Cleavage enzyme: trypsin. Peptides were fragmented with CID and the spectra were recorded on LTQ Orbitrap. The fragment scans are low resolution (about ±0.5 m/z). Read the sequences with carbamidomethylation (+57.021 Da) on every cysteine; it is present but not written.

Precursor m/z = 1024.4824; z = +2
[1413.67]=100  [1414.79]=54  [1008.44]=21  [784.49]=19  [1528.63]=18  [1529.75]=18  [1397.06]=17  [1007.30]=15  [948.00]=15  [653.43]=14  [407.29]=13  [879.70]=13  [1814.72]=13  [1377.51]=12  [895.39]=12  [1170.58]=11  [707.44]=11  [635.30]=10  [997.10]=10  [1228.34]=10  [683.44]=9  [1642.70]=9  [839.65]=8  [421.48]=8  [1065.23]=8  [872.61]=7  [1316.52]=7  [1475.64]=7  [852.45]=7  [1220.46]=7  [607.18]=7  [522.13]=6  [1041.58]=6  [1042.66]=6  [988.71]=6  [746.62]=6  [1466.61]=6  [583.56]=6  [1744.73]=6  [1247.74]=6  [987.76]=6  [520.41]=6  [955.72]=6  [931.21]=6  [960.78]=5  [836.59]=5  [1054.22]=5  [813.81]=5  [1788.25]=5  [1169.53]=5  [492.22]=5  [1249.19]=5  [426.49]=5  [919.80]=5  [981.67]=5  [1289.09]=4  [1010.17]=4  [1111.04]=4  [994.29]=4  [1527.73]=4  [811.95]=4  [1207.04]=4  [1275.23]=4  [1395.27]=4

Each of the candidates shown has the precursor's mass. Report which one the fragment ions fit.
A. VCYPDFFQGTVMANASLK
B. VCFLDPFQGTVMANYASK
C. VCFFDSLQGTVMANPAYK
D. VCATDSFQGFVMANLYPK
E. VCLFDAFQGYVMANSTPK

Result: B, VCFLDPFQGTVMANYASK. Series b and y, matched ions: 7 for A, 17 for B, 5 for C, 7 for D and 8 for E.

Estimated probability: 0.99
Interpreted peaks: 1413.67 is y13 | 1414.79 is y13 isotope | 784.49 is y7 | 1528.63 is y14 | 1529.75 is y14 isotope | 1007.30 is b8 | 653.43 is y6 | 407.29 is b3 | 879.70 is b7 | 1814.72 is b16 | 1377.51 is b12-H2O | 895.39 is y16++ | 707.44 is y13++ | 635.30 is b5 | 1316.52 is y12 | 607.18 is a5 | 1041.58 is y10 | 1466.61 is b13 | 1247.74 is b11-NH3 | 520.41 is b4 | 1169.53 is y11 | 492.22 is a4